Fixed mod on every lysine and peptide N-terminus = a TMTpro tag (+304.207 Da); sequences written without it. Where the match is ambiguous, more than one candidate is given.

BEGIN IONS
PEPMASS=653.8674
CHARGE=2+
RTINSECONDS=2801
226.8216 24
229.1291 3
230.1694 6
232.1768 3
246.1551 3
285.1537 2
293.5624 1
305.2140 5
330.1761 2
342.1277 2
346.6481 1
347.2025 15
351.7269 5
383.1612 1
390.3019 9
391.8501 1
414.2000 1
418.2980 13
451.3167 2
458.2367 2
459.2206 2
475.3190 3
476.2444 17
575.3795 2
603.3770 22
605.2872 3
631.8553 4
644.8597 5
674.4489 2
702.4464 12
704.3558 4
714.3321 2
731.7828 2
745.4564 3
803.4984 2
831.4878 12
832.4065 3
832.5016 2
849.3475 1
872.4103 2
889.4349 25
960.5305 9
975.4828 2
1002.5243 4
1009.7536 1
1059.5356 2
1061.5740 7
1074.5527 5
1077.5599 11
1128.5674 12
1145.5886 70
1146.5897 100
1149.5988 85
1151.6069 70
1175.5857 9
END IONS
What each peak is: y2 (246.1551) | y3 (347.2025) | y4 (476.2444) | y5 (605.2872) | y6 (704.3558) | y7 (832.4065) | y8 (889.4349) | b1 (418.2980) | b2 (475.3190) | b3 (603.3770) | b4 (702.4464) | b5 (831.4878) | b6 (960.5305) | b7 (1061.5740) | y2-NH3 (229.1291) | y3-NH3 (330.1761) | y4-H2O (458.2367) | y4-NH3 (459.2206) | y8-NH3 (872.4103) | a1 (390.3019) | a3 (575.3795) | a4 (674.4489) | parent-H2O^2 (644.8597) | int(GQV) (285.1537) | int(GQVE) (414.2000) | intact tag (305.2140)
Leading candidate: LGQVEETAR (99%)
Mods: only the fixed ones
Chemical formula: C49[13C]7H96N14[15N]2O19
Explained intensity: 30%
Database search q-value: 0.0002
Protein: Replication restart protein PriA (priA, Q6MGZ0)
Protein's organism: Bdellovibrio bacteriovorus
Precursor neutral mass: 1305.720 Da
Residues the ladder does not order: A8-R9

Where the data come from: The sample is from Bdellovibrio bacteriovorus HD100. Experimental condition: strain: HD100 and K-12 MG1655; material: cell pellet; genotype: wild type; medium: Ca/HEPES buffer. The digesting enzyme was trypsin. Mass spectrometer: Orbitrap Fusion Lumos.